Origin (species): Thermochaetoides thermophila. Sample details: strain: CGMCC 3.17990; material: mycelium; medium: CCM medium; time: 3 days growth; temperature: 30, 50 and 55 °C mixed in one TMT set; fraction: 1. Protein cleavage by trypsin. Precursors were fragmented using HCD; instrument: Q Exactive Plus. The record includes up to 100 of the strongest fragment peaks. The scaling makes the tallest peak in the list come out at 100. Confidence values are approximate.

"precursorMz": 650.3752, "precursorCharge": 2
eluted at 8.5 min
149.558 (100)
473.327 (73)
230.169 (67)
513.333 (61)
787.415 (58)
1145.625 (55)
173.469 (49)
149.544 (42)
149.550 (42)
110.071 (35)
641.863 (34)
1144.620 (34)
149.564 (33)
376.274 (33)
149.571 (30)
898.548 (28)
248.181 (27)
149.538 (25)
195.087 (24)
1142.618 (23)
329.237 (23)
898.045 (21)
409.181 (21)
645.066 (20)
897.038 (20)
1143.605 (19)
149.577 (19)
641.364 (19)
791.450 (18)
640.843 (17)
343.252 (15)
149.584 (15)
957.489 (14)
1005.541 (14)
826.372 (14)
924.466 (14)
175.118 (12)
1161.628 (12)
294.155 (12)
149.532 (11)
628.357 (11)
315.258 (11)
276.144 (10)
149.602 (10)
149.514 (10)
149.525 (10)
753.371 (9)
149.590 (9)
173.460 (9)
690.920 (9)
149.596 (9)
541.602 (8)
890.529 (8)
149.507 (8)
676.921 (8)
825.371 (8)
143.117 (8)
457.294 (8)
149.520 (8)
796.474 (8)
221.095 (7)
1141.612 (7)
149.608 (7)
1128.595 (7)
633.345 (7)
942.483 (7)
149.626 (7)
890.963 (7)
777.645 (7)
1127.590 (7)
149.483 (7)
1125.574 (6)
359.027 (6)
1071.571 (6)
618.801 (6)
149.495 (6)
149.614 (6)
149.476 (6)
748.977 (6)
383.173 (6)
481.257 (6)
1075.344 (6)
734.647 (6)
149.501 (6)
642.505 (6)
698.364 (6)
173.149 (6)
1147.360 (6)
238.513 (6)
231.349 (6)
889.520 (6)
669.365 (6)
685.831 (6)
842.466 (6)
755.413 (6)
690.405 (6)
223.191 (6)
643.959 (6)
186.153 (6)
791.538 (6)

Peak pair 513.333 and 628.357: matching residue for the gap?
The difference is 115.024, which corresponds to aspartate (D), residue mass 115.027.

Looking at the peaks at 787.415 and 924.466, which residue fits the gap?
The gap comes to 137.051. The residue that fits is histidine (H), residue mass 137.059.

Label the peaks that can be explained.
imm(H) (110.071); cleaved tag (230.169); a1 (315.258); b1 (343.252); y1 (376.274); b2 (457.294); y2 (513.333); y3 (628.357); p-18(2+) (641.364); p-17(2+) (641.863); b5 (787.415); b6 (924.466); y6 (957.489)

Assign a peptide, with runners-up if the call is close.
[TMT6plex]-LNNTDHK[TMT6plex], probability 0.95

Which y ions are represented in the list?
y1, y2, y3 and y6.